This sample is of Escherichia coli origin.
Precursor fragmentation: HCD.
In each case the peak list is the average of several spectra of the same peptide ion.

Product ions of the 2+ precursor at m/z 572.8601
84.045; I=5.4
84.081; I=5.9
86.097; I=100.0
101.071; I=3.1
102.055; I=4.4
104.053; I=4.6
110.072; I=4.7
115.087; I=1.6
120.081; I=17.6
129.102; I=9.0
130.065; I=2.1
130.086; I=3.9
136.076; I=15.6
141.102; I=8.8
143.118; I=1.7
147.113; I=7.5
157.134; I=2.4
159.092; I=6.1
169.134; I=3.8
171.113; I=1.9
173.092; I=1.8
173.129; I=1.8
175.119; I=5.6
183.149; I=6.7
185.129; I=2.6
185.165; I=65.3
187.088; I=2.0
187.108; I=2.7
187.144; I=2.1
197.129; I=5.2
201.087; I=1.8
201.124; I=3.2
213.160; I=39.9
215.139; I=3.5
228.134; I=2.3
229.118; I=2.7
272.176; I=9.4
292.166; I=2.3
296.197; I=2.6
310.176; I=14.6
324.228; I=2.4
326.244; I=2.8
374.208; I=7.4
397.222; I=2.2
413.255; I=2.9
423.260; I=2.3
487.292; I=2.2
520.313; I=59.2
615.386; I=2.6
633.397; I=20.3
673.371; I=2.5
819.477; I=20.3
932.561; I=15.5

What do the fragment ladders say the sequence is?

The uncharged mass of the precursor at m/z 572.8601 (2+) is 1143.706 Da.

In the y series, reading runs from the C-terminus and begins at water plus a proton (19.018):
y1 147.113: +128.095 = K
y2 310.176: +163.063 = Y
y3 423.260: +113.084 = L/I
y4 520.313: +97.053 = P
y5 633.397: +113.084 = L/I
y6 819.477: +186.080 = W
y7 932.561: +113.084 = L/I
End of the y ladder to MH+: 212.15 = perhaps L/I + V (order unknown)

Stepping through the b ions from the N-terminus, beginning from a proton (1.007):
b2 213.160: +212.153 = perhaps L/I + V (order unknown)
b3 326.244: +113.084 = L/I

These steps get as far as <212.153>LWLPLYK, leaving the gaps open. Read L as L or I.

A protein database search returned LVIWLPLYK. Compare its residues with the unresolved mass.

212.153: LV, 212.152 by calculation
Its calculated mass is 1143.706 Da, and the precursor gives 1143.706.

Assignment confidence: 0.99
Ion assignments:
Imm-K-NH3 84.08
Imm-L/I 86.10
y1-H2O 129.10
y1-NH3 130.09
Imm-Y 136.08
y1 147.11
Imm-W 159.09
a2 185.17
b2 213.16
y2-H2O 292.17
y2 310.18
int LPL 324.23
b3 326.24
int PLY 374.21
int WLP 397.22
int IWL 413.26
y3 423.26
int LPLY 487.29
y4 520.31
y5 633.40
y6 819.48
y7 932.56